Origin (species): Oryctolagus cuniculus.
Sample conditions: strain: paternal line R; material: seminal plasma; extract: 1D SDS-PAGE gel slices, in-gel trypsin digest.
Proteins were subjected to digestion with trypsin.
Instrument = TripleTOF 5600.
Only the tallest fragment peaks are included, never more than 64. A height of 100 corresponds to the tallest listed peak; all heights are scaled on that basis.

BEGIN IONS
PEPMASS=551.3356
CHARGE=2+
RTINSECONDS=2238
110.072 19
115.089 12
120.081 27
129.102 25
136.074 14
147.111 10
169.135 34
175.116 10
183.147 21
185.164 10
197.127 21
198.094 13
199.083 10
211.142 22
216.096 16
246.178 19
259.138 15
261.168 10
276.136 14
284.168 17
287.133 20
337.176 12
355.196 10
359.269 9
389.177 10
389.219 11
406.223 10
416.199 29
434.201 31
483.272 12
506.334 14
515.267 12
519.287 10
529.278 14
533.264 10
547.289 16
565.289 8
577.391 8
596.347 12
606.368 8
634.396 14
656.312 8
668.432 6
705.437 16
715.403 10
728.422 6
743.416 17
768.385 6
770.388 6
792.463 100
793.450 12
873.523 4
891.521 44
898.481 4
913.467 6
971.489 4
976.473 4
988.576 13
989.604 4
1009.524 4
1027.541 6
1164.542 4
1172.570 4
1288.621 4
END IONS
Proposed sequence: LPVSAGAFLVK (0.99)
Mods: none
Chemical formula: C53H88N12O13
Theoretical neutral mass: 1100.6594 Da
Mass error: -2.5 ppm
Share of listed intensity explained: 48%
Neutral mass: 1100.657 Da
Stretches of unproven order: G6-A7
Peak annotations: 120.081 F immonium; 129.102 y1-H2O; 147.111 y1; 183.147 a2; 211.142 b2; 216.096 int. SAG; 246.178 y2; 276.136 int. GAF; 287.133 int. SAGA; 355.196 int. PVSA; 359.269 y3; 389.219 int. GAFL; 506.334 y4; 596.347 b7; 634.396 y6; 705.437 y7; 743.416 b8; 792.463 y8; 873.523 y9-H2O; 891.521 y9; 988.576 y10